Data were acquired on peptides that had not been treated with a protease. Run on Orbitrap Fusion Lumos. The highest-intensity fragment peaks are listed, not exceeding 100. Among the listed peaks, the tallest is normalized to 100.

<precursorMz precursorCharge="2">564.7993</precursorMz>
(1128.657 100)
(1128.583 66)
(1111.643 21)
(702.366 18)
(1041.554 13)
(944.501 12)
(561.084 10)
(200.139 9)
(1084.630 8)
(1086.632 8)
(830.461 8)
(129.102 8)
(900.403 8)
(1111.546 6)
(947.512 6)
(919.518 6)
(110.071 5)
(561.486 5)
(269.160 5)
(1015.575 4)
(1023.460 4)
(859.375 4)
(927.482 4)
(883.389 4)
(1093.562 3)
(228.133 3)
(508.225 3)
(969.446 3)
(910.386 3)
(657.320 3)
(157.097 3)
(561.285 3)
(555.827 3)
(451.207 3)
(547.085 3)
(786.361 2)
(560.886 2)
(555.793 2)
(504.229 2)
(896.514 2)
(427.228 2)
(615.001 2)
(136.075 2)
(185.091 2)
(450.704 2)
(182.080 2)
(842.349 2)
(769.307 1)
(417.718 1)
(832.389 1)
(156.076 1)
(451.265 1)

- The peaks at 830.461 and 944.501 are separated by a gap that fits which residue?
  Subtraction gives 114.040, which matches the residue mass of asparagine (N) (114.043).

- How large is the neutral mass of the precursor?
  Neutral mass = 2 × (m/z − 1.00728) = 1127.584 Da.

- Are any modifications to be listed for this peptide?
  No, none.

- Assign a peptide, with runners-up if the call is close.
  SPNKHNRLY [99%]

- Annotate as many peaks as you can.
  {"182.080": "y1", "451.265": "y3", "702.366": "y5", "830.461": "y6", "944.501": "y7", "1041.554": "y8", "185.091": "b2", "427.228": "b4", "417.718": "b7^2+", "947.512": "b8", "927.482": "y7-NH3", "157.097": "a2", "919.518": "a8", "555.793": "precursor-H2O^2+", "1128.583": "precursor", "110.071": "imm(H)", "136.075": "imm(Y)"}